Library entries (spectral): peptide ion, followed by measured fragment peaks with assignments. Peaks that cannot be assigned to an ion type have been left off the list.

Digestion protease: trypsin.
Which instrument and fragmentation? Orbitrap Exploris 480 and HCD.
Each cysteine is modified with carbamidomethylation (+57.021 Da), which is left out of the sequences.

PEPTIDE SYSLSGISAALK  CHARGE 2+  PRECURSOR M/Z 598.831
129.102 9 y1-H2O
130.086 2 y1-NH3
136.076 21 Imm-Y
147.113 8 y1
157.134 3 int(AL-CO)
173.128 22 int(SL-CO)
183.113 3 int(SL-H2O)
185.127 2 int(AL)
201.123 13 int(SL)
223.107 100 a2
251.102 35 b2
260.198 4 y2
288.156 3 int(SLS)
310.139 2 a3
320.124 21 b3-H2O
331.235 5 y3
338.135 17 b3
402.267 3 y4
433.208 6 b4-H2O
464.775 4 y10-H2O²⁺
489.304 12 y5
538.256 2 b5
602.384 4 y6
659.408 25 y7
746.440 59 y8
859.524 19 y9
928.551 4 y10-H2O
946.556 59 y10
Conf.: very high, 99%

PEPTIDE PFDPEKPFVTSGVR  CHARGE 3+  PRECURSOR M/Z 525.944
102.055 4 Imm-E
120.081 8 Imm-F
158.092 2 y1-NH3
175.118 6 y1
185.091 3 int(DP-CO)
199.107 7 int(PE-CO)
201.122 2 int(VT)
213.086 5 int(DP)
217.133 57 a2
227.102 21 int(PE)
235.107 2 int(FD-CO)
240.134 12 int(EK-H2O)
245.128 26 b2
258.145 3 int(EK)
263.103 2 int(FD)
324.117 3 int(DPE-H2O)
331.208 3 y3
337.188 3 int(PEK-H2O)
342.129 11 int(DPE)
344.197 3 int(PFV)
355.197 24 int(PEK)
360.154 36 b3
406.201 1 b7²⁺
418.240 11 y4
431.742 10 y8²⁺
457.208 2 b4
470.225 6 int(DPEK)
479.735 2 b8²⁺
489.200 2 int(FDPE)
495.789 11 y9²⁺
502.260 2 y5-NH3
519.288 33 y5
529.269 2 b9²⁺
586.250 6 b5
599.318 1 int(PEKPF)
608.837 32 y11²⁺
618.356 25 y6
657.838 2 y12-NH3²⁺
666.351 13 y12²⁺
698.386 3 int(PEKPFV)
714.349 6 b6
739.885 13 y13²⁺
765.423 19 y7
844.460 2 y8-H2O
845.457 2 y8-NH3
862.476 100 y8
958.467 2 b8
990.567 7 y9
1119.614 3 y10
1216.657 3 y11
Conf.: very high, 99%